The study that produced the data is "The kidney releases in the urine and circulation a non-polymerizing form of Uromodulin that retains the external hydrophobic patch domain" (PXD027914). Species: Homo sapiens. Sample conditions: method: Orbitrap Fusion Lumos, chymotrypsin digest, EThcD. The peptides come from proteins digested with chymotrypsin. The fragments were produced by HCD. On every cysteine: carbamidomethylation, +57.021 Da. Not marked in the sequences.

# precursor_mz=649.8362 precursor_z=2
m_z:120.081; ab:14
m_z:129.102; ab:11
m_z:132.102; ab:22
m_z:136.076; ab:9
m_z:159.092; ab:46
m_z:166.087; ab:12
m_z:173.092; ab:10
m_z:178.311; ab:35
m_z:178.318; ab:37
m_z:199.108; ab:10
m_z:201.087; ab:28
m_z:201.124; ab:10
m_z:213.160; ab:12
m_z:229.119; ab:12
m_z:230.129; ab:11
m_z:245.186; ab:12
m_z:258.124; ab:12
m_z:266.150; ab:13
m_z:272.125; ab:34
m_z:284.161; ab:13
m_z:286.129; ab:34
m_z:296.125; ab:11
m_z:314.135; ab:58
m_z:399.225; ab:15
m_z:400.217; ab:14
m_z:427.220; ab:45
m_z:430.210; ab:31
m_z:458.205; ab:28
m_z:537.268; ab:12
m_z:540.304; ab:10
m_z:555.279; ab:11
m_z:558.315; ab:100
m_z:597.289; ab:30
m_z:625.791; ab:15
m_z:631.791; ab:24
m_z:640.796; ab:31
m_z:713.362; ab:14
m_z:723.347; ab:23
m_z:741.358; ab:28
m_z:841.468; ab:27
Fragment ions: 558.315 = y5, 314.135 = int(PTD), 159.092 = imm. W, 427.220 = int(PTDL), 272.125 = b3, 430.210 = a4, 597.289 = int(PSVPTD), 201.087 = b2, 741.358 = b7, 458.205 = b4, 841.468 = y8, 723.347 = b7-H2O, 132.102 = y1, 713.362 = a7, 266.150 = int(PSV-H2O), 284.161 = int(PSV), 245.186 = y2, 296.125 = int(PTD-H2O), 540.304 = y5-H2O, 173.092 = a2
Top hit: AEAWPSVPTDLL 0.99
Mass error: +1.9 ppm; Bonds covered: 6 of 11; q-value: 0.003; Taxon: Homo sapiens; Specificity: one end was not made by the enzyme